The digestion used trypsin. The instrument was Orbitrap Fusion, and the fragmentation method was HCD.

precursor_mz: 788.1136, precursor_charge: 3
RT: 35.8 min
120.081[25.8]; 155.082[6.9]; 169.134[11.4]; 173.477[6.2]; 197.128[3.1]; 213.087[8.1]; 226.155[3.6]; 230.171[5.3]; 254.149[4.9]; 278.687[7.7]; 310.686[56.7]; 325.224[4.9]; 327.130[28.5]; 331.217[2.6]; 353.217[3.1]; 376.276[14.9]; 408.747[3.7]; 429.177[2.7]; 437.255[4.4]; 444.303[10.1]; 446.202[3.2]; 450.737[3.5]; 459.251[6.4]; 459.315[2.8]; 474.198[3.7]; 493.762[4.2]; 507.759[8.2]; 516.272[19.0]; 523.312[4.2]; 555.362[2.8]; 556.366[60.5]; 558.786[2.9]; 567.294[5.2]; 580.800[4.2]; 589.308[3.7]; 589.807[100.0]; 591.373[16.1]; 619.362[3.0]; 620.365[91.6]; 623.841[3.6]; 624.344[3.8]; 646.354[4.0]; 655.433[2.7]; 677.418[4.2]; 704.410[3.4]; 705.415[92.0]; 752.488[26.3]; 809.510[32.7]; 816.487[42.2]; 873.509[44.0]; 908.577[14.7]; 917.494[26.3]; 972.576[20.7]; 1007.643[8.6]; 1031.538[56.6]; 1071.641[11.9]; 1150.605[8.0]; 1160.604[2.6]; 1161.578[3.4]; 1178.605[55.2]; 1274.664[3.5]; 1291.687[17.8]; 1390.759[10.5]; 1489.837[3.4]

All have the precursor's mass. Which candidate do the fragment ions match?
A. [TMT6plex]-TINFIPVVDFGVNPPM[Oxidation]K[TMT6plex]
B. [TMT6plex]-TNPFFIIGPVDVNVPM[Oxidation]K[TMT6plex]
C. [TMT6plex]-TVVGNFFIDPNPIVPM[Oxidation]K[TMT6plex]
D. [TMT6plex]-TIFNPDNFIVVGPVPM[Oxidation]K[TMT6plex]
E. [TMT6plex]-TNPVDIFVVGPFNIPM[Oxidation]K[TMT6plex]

Chosen: D ([TMT6plex]-TIFNPDNFIVVGPVPM[Oxidation]K[TMT6plex]).

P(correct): 0.99
Annotation:
- imm F, 120.081
- GP internal, 155.082
- PV-CO internal, 169.134
- PV internal, 197.128
- PD internal, 213.087
- tag ion, 230.171
- VGP internal, 254.149
- y3-CH4SO++, 278.687
- y3++, 310.686
- NPD internal, 327.130
- b1, 331.217
- VVGP internal, 353.217
- y1, 376.276
- y5++, 408.747
- y6++, 437.255
- b2, 444.303
- y2-CH4SO, 459.315
- FNPD internal, 474.198
- y2, 523.312
- y3-CH4SO, 556.366
- b3, 591.373
- y3, 620.365
- y4-CH4SO, 655.433
- a4, 677.418
- b4, 705.415
- y5-CH4SO, 752.488
- y6-CH4SO, 809.510
- y5, 816.487
- y6, 873.509
- y7-CH4SO, 908.577
- b6, 917.494
- y7, 972.576
- y8-CH4SO, 1007.643
- b7, 1031.538
- y8, 1071.641
- a8, 1150.605
- b8-H2O, 1160.604
- b8-NH3, 1161.578
- b8, 1178.605
- b9-NH3, 1274.664
- b9, 1291.687
- b10, 1390.759
- b11, 1489.837